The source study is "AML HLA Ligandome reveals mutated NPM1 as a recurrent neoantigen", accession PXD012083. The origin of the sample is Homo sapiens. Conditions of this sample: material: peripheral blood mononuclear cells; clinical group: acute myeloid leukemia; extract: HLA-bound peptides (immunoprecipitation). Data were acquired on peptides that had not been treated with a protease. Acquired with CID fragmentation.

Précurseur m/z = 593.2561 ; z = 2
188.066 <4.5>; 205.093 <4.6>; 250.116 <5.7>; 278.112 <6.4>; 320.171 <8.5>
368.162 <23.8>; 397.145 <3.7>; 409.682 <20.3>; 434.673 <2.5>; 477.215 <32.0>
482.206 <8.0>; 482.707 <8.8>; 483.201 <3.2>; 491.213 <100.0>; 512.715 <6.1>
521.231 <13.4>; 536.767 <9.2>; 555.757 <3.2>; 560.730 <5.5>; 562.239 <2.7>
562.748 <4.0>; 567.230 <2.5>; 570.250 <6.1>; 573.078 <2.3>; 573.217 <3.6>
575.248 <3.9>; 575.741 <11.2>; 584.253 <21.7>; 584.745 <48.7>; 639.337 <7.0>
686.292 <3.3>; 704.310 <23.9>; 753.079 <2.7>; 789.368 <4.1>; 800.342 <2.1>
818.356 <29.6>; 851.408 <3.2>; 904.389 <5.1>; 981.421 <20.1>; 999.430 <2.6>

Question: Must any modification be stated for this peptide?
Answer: No, there is none to report.

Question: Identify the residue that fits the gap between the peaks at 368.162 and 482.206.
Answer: The gap comes to 114.044. The residue that fits is asparagine (N), residue mass 114.043.

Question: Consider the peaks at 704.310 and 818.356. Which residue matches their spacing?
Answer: The gap is 114.046, which matches asparagine (N), residue mass 114.043.

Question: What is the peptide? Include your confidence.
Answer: GSHDGHINYW
ID confidence: very strong

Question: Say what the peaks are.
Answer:
278.112: internal-NY
368.162: y2
397.145: b4
409.682: b8(2+)
482.206: y3
482.707: b9-NH3(2+)
491.213: b9(2+)
512.715: y8-NH3(2+)
521.231: y8(2+)
573.217: b6-H2O
584.253: prec-H2O(2+)
584.745: prec-NH3(2+)
686.292: b7-H2O
704.310: b7
789.368: y6
800.342: b8-H2O
818.356: b8
904.389: y7
981.421: b9

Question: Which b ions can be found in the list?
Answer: b4, b7, b8 and b9.